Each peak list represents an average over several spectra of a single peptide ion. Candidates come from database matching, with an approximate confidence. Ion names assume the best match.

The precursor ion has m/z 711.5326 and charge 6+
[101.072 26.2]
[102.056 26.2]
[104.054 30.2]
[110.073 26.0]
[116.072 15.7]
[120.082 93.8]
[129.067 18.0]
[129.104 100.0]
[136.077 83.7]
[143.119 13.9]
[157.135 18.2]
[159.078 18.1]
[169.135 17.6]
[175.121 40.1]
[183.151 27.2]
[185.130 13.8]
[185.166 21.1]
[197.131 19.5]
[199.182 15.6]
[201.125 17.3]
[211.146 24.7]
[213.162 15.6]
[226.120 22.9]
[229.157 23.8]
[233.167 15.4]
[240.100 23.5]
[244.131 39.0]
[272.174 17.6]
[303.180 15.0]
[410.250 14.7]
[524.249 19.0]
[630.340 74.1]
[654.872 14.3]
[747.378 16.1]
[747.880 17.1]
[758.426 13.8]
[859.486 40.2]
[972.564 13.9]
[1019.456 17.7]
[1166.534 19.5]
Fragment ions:
- imm F, 120.08
- imm Y, 136.08
- y(5), 630.34
- y(7), 859.49
- y(1), 175.12
- DK internal, 244.13
- imm M, 104.05
- imm Q, 101.07
- a(1), 102.06
- b(2)-H2O, 240.10
- b(5)-H2O, 524.25
- AL-CO internal, 157.14
- TG internal, 159.08
- GA internal, 129.07
- y(2), 272.17
- y(13)^2 13C, 747.88
- y(13)^2, 747.38
- y(8), 972.56
- y(6), 758.43
- AL internal, 185.13
Peptide call: EQANVALMFLTGRDN(+0.98)EVDKILGLEIGADDYITKPFNPR (confidence 0.50) / EQAN(+0.98)VALMFLTGRDNEVDKILGLEIGADDYITKPFNPR (confidence 0.10) / another sequence or form (confidence 0.40)
The site of the modification is ambiguous.

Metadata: Taxonomy: Escherichia coli. Which fragmentation method? HCD.